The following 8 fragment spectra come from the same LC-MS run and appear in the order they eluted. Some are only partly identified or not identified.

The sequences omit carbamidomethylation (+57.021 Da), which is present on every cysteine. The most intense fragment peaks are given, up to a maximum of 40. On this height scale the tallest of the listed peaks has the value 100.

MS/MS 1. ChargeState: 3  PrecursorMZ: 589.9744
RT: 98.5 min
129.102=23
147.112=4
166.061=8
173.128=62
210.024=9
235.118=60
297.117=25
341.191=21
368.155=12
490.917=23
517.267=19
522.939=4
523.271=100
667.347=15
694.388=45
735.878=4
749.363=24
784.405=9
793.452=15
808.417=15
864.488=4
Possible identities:
* SLPHVN(deam)VGTIGHVDHGK (0.80)
Identified fragments:
| m/z | ion |
|---|---|
| 129.102 | y1-H2O |
| 147.112 | y1 |
| 173.128 | a2 |
| 341.191 | y3 |
| 490.917 | y14 3+ |
| 523.271 | y15 3+ |
| 667.347 | y13 2+ |
| 735.878 | y14 2+ |
| 749.363 | y7 |
| 784.405 | y15 2+ |

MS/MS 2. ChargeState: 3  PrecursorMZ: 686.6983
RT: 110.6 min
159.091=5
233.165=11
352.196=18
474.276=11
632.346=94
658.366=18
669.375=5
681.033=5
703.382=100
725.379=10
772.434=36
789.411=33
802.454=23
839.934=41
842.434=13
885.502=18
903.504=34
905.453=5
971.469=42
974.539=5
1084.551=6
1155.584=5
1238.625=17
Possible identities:
* KLAEEN(deam)GIDLATVAGTGKGGR (0.80)
Identified fragments:
| m/z | ion |
|---|---|
| 352.196 | y8 2+ |
| 474.276 | y5 |
| 632.346 | y7 |
| 658.366 | y14 2+ |
| 703.382 | y8 |
| 802.454 | y9 |
| 885.502 | y10-H2O |
| 903.504 | y10 |
| 905.453 | b19-NH3 2+ |
| 971.469 | b9 |
| 974.539 | y11 |
| 1084.551 | b10 |
| 1155.584 | b11 |
| 1238.625 | b12-H2O |

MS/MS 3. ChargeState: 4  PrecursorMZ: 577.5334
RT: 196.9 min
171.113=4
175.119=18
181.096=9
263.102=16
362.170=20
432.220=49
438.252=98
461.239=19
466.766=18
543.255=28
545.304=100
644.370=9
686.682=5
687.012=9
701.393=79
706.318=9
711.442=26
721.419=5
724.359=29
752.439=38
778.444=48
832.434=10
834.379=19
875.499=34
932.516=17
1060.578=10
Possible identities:
* MPSAVGYQPTLAEEMGVLQER at M+1 (0.90)
Theoretical neutral mass: 2305.1083 Da
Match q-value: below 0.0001
Identified fragments:
| m/z | ion |
|---|---|
| 171.113 | int AV |
| 175.119 | y1 |
| 432.220 | y3 |
| 543.255 | b6 |
| 545.304 | y4 |
| 644.370 | y5 |
| 701.393 | y6 |
| 706.318 | b7 |
| 832.434 | y7 |
| 834.379 | b8 |

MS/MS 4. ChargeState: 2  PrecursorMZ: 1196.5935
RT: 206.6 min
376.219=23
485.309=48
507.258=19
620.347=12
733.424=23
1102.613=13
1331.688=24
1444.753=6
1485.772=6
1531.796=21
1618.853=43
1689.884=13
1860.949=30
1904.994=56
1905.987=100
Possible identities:
* DGSVTAGNASSLNDGAAAVLLMSAAK at M+1 (0.90)
Theoretical neutral mass: 2390.1748 Da
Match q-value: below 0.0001
Identified fragments:
| m/z | ion |
|---|---|
| 376.219 | y4 |
| 507.258 | y5 |
| 620.347 | y6 |
| 733.424 | y7 |
| 1102.613 | y12 |
| 1331.688 | y14 |
| 1531.796 | y16 |
| 1618.853 | y17 |
| 1689.884 | y18 |
| 1860.949 | y20 |

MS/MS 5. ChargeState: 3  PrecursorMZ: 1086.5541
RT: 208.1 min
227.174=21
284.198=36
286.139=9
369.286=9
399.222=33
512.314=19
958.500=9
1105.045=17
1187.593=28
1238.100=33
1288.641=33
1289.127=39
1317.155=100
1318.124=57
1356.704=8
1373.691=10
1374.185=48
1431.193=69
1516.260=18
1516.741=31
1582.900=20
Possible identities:
* IIGIDLGTTNSCVSILEN(deam)GNVKVIENAEGAR (0.60)
* IIGIDLGTTNSCVSILENGN(deam)VKVIENAEGAR (0.15)
* IIGIDLGTTN(deam)SCVSILENGNVKVIENAEGAR (0.10)
Positional isomers that this scan does not fully resolve.
Identified fragments under the best match:
| m/z | ion |
|---|---|
| 227.174 | b2 |
| 284.198 | b3 |
| 286.139 | int GID |
| 399.222 | int IGID |
| 512.314 | b5 |
| 958.500 | y9 |
| 1187.593 | y22 2+ |
| 1238.100 | y23 2+ |
| 1288.641 | y24 2+ |
| 1317.155 | y25 2+ |
| 1373.691 | y26 2+ |
| 1431.193 | y27 2+ |
| 1516.260 | y29 2+ |

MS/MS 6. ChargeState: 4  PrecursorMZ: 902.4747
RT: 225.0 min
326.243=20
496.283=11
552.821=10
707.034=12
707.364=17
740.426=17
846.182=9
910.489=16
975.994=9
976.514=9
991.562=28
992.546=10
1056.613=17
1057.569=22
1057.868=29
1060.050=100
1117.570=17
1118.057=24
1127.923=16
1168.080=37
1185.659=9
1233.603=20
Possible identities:
* VILVNSNPATIM(ox)TDPAMADATYIEPIKWQSVAK at M+3 (0.85)
Theoretical neutral mass: 3602.8364 Da
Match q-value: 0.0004
Identified fragments:
| m/z | ion |
|---|---|
| 326.243 | b3 |
| 707.034 | y19 3+ |
| 707.364 | y19 3+ isotope |
| 740.426 | b7 |
| 910.489 | y16 2+ |
| 975.994 | y17 2+ |
| 991.562 | b10-H2O |
| 992.546 | b10-NH3 |
| 1056.613 | y9 |
| 1060.050 | y19 2+ |
| 1117.570 | y20 2+ |
| 1168.080 | y21 2+ |
| 1185.659 | y10 |

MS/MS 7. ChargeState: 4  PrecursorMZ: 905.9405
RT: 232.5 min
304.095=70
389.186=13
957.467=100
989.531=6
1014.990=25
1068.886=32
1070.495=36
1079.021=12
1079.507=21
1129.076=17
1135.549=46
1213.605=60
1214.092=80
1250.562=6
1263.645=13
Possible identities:
* MGDLQGIDYTVGVLQDPFQHFHMGITAENVSAK at M+2 (0.90)
Theoretical neutral mass: 3617.7283 Da
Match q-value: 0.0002
Identified fragments:
| m/z | ion |
|---|---|
| 304.095 | b3 |
| 957.467 | y17 2+ |
| 989.531 | y10 |
| 1014.990 | y18 2+ |
| 1070.495 | y19-NH3 2+ |
| 1079.021 | y19 2+ |
| 1135.549 | y20 2+ |
| 1213.605 | y22 2+ |
| 1250.562 | b12 |

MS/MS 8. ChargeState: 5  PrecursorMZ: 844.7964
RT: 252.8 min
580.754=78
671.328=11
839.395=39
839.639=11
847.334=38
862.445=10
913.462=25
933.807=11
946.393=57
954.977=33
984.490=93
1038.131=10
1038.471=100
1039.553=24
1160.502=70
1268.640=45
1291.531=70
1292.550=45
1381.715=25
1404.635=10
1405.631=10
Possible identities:
* GDFHDQFVVDMIQGGAGTSTNMNANEVIANVALEAMGHQK at M+3 (0.85)
Theoretical neutral mass: 4215.9412 Da
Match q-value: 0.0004
Identified fragments:
| m/z | ion |
|---|---|
| 580.754 | b10 2+ |
| 671.328 | y6 |
| 847.334 | b7 |
| 862.445 | y16 2+ |
| 913.462 | y8 |
| 946.393 | b8 |
| 954.977 | y18 2+ |
| 984.490 | y9 |
| 1160.502 | b10 |
| 1268.640 | y12 |
| 1291.531 | b11 |
| 1381.715 | y13 |
| 1404.635 | b12 |
| 1405.631 | b12 isotope |

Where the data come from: Sample source (organism): Pseudomonas putida KT2440. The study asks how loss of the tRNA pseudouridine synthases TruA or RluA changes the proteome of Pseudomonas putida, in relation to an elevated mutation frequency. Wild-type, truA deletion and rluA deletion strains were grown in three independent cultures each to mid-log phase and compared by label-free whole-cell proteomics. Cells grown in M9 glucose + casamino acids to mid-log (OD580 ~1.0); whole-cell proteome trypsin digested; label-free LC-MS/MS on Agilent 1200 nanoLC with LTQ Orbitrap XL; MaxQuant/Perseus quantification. Sample conditions: strain: PaW85 (KT2440 isogenic); material: whole cells; genotype: rluA deletion; medium: M9 glucose + casamino acids; time: mid-log phase. Digestion: trypsin. The mass spectrometer used for acquisition was LTQ Orbitrap XL.